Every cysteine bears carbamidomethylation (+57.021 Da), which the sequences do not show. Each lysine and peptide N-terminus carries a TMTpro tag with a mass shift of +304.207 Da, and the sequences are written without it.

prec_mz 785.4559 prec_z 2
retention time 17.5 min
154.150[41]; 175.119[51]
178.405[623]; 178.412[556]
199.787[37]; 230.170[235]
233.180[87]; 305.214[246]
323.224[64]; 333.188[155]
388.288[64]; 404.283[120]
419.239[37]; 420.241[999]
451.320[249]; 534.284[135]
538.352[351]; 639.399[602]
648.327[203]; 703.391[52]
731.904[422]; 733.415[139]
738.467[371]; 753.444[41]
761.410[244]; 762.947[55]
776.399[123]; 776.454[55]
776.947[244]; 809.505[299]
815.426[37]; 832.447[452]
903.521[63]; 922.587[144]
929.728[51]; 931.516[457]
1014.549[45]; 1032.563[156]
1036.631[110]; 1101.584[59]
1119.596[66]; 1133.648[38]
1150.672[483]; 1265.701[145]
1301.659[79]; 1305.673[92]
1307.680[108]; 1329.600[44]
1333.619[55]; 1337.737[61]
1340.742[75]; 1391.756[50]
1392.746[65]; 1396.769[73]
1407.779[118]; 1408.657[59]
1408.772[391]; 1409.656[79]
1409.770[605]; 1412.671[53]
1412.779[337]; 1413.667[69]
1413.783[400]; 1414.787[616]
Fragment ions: y1+ (451.320); y2+ (538.352); y3+ (639.399); y4+ (738.467); y5+ (809.505); y6+ (922.587); y7+ (1036.631); y8+ (1150.672); b1+ (420.241); b2+ (534.284); b3+ (648.327); b4+ (761.410); b5+ (832.447); b6+ (931.516); b7+ (1032.563); b8+ (1119.596); y8-NH3+ (1133.648); b5-NH3+ (815.426); b7-H2O+ (1014.549); b8-H2O+ (1101.584); a4+ (733.415); a6+ (903.521); parent-H2O++ (776.454); parent-NH3++ (776.947); tag ion (305.214)
Assignment: N[Deamidated]NNLAVTSK
Assignment confidence: confident, 99%
Mods: deamidation on N1
Monoisotopic mass: 1568.9019 Da
Explained intensity: 49%
Protein match: V-type proton ATPase subunit C 1 (ATP6V1C1, P21283)
Organism: Homo sapiens
Observed mass: 1568.897 Da
Order taken from the database: none

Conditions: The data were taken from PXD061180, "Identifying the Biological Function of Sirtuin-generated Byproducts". The sample under study is from Homo sapiens. The sample was digested using trypsin. Fragmentation: HCD; instrument: Orbitrap Fusion Lumos.